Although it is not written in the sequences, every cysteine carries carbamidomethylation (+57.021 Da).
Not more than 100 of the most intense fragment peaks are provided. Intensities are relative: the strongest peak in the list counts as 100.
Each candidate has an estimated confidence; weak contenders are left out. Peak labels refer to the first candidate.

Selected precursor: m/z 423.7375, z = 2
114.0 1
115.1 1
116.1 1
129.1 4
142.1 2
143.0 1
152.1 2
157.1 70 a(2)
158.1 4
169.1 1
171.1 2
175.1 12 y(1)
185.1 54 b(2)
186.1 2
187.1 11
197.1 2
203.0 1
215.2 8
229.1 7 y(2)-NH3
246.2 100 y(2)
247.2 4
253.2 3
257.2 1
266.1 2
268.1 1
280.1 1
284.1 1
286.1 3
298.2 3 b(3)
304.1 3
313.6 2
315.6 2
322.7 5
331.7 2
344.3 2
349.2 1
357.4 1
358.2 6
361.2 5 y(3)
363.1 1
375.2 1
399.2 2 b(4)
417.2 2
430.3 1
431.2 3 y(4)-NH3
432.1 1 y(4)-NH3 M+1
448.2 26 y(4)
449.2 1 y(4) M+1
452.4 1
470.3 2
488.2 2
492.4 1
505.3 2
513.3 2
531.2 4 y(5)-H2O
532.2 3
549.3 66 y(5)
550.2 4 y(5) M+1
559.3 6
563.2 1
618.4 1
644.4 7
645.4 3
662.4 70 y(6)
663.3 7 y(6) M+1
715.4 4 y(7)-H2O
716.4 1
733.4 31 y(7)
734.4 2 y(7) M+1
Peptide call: LALTSDAR, 99%
Elemental formula: C35H63N11O13 | Precursor mass error: -0.3 ppm | Matched intensity: 79% | Neutral mass: 845.460 Da | Residues the ladder does not order: none

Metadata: Species in the dataset: Rhizobium sp. Leaf68 and Sphingomonas sp. Leaf257. Cleavage enzyme: trypsin. The measurements used Orbitrap Fusion as the mass spectrometer and HCD for fragmentation. The fragment scans are low resolution (about ±0.5 m/z).